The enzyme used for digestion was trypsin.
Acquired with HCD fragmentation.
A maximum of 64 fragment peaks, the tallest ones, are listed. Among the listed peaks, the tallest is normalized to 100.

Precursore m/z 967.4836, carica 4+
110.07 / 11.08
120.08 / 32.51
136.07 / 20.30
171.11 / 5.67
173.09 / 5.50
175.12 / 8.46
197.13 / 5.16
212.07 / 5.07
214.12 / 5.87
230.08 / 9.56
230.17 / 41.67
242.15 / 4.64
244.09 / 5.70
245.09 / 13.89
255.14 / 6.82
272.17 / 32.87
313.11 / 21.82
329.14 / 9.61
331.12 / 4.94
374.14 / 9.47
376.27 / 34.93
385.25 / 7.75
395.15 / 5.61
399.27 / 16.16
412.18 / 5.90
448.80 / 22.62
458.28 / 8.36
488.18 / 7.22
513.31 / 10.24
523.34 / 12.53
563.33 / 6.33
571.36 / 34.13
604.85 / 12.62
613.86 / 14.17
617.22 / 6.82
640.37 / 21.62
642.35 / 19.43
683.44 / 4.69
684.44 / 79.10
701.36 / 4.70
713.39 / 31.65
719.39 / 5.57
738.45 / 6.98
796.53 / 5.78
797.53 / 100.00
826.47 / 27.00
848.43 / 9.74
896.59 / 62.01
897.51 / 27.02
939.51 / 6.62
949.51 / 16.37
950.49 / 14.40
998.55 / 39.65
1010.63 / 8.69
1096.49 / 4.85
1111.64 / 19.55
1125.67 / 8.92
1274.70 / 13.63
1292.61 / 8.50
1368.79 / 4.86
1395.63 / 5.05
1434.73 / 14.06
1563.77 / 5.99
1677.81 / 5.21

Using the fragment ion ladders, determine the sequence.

The uncharged mass of the precursor at m/z 967.4836 (4+) is 3865.905 Da.

The y ions, taken from the C-terminus, build up from water plus a proton (19.018):
y1 175.12: +156.10 = R
y2 272.17: +97.05 = P
y3 385.25: +113.08 = L/I
y4 513.31: +128.06 = Q
y5 642.35: +129.04 = E
y6 713.39: +71.04 = A
y7 826.47: +113.08 = L/I
y8 897.51: +71.04 = A
y9 998.55: +101.04 = T
y10 1111.64: +113.09 = L/I
y11 1274.70: +163.06 = Y
y12 1434.73: +160.03 = C(+57.02)
y13 1563.77: +129.04 = E
y14 1677.81: +114.04 = N
Going from the last y ion to the whole peptide (MH+): 2189.10 = an unresolved gap

We read the b series from the N-terminus, starting from a proton (1.007):
b2 458.28: +457.27 = maybe D + L/I, or E + V, or M + P, after taking off the terminal +229.16; order not shown
b3 571.36: +113.08 = L/I
b4 684.44: +113.08 = L/I
b5 797.53: +113.09 = L/I
b6 896.59: +99.06 = V
b7 1010.63: +114.04 = N
b8 1125.67: +115.04 = D
b 1368.79: +243.12 = maybe G + W, or R + S; order not shown

Joining the ladders at b 1368.79 and y 1677.81: 821.32 = an unresolved gap

These steps get as far as [457.27]LLLVND[243.12][821.32]NEC(+57.02)YLTALAEQLPR, leaving the gaps open. Any L could be I.

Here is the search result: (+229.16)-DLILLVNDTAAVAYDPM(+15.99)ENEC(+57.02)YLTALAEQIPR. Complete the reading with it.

(+229.16)-DL weighs 457.274, for the gap of 457.27.
TAA weighs 243.122, for the gap of 243.12.
VAYDPM(+15.99)E weighs 821.327, for the gap of 821.32.
The peptide's calculated mass is 3865.932 Da.

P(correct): 99%
Marked peaks: 136.07 immonium Y, 171.11 internal AV, 173.09 internal TA, 175.12 y1, 214.12 internal VN, 230.08 internal ND, 230.17 intact tag, 242.15 internal QI, 244.09 internal EN, 245.09 internal PM(+15.99), 255.14 y2-17, 272.17 y2, 313.11 internal NDT-18, 329.14 internal VND, 331.12 internal NDT, 374.14 internal PM(+15.99)E, 385.25 y3, 458.28 b2, 488.18 internal PM(+15.99)EN, 513.31 y4, 571.36 b3, 617.22 internal PM(+15.99)ENE, 642.35 y5, 684.44 b4, 713.39 y6, 797.53 b5, 826.47 y7, 896.59 b6, 897.51 y8, 998.55 y9, 1010.63 b7, 1111.64 y10, 1125.67 b8, 1274.70 y11, 1368.79 b11, 1434.73 y12, 1563.77 y13, 1677.81 y14